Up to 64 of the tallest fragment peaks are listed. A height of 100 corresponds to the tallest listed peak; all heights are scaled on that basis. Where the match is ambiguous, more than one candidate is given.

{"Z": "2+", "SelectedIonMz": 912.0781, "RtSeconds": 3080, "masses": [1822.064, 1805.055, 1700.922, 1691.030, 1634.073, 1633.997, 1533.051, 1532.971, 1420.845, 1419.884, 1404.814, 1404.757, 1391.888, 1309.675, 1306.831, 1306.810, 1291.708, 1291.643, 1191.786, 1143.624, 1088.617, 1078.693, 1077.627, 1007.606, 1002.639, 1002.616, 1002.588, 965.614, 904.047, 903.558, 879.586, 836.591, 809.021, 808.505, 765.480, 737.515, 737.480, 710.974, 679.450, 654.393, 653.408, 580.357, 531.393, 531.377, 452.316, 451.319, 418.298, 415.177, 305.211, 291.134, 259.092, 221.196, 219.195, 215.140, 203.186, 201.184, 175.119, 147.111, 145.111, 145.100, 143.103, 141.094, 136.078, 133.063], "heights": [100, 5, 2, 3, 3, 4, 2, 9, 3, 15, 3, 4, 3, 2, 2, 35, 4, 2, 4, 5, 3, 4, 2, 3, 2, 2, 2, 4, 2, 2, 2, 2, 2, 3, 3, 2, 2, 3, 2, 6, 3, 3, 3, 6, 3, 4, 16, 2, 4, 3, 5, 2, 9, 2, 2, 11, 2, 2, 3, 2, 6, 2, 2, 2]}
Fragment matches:
- 133.063: y_1
- 291.134: y_3
- 737.515: b_1
- 836.591: b_2
- 965.614: b_3
- 1078.693: b_4
- 1191.786: b_5
- 1306.810: b_6
- 1419.884: b_7
- 1532.971: b_8
- 1633.997: b_9
- 1691.030: b_10
- 808.505: b_9-H2O^2+
- 809.021: b_9-NH3^2+
- 903.558: precursor-NH3^2+
- 305.211: intact tag
Shortlist:
1) [+304.2054]-K[+304.2054]VELLDLLTGN	secure
Mass error: +21.4 ppm
Explained intensity: 27%
Bond coverage: 10 of 10
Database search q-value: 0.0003
Protein: Rho-N domain-containing protein 1 (DS421_19g640630, A0A6B9V4V0)
Position in protein: 360-370
Organism: Arachis hypogaea
Residues whose order the peaks leave open: none

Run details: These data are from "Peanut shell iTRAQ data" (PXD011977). The sample under study is from Arachis hypogaea. Sample conditions: run type: fraction series; material: shell; extract: high-pH reversed-phase peptide fraction; itraq channels: mixed treatment conditions. The peptides come from proteins digested with trypsin. Acquisition was done on TripleTOF 5600.